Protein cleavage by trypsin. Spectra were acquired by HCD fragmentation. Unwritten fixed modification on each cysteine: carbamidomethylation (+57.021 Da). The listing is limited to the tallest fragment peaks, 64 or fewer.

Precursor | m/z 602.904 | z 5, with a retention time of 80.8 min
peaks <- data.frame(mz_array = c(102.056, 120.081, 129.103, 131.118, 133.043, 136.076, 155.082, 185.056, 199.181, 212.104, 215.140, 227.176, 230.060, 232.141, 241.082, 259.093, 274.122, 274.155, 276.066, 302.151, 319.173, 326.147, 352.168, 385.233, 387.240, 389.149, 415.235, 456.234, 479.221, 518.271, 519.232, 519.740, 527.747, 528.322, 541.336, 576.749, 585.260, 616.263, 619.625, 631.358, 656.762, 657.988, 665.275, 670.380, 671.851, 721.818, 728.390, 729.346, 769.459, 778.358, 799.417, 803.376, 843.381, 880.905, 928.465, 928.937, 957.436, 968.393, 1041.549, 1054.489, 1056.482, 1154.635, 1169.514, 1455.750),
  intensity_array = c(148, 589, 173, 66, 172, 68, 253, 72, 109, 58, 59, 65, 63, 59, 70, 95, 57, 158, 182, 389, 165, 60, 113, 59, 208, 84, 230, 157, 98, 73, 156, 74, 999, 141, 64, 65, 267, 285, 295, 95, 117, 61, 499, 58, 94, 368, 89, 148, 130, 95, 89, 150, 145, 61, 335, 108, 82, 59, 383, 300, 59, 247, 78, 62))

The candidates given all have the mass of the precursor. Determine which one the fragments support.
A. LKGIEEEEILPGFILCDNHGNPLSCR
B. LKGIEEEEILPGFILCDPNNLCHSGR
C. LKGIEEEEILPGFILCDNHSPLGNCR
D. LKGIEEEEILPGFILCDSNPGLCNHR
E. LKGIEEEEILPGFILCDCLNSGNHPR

B
The b and y ion matches total 20 for A, 25 for B, 20 for C, 19 for D and 19 for E.

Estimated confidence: very strong
Fragment assignments: 102.056 = imm E; 120.081 = imm F; 133.043 = imm C(cam); 155.082 = PG internal; 199.181 = IL-28 internal; 212.104 = PN internal; 227.176 = IL internal; 232.141 = y(2); 241.082 = EE-18 internal; 259.093 = EE internal; 274.122 = LC internal; 276.066 = CD internal; 302.151 = y(3)-17; 319.173 = y(3); 326.147 = PNN internal; 352.168 = y(9)^3; 389.149 = LCD internal; 415.235 = LPGF internal; 456.234 = y(4); 479.221 = y(8)^2; 527.747 = y(9)^2; 528.322 = PGFIL internal; 541.336 = b(5); 576.749 = y(10)-17^2; 585.260 = y(10)^2; 616.263 = y(5); 619.625 = y(16)^3; 656.762 = y(11)-17^2; 665.275 = y(11)^2; 670.380 = b(6); 721.818 = y(12)^2; 728.390 = b(13)^2; 729.346 = y(6); 778.358 = y(13)^2; 799.417 = b(7); 843.381 = y(7); 928.465 = b(8); 928.937 = y(16)^2; 957.436 = y(8); 1041.549 = b(9); 1054.489 = y(9); 1154.635 = b(10); 1169.514 = y(10)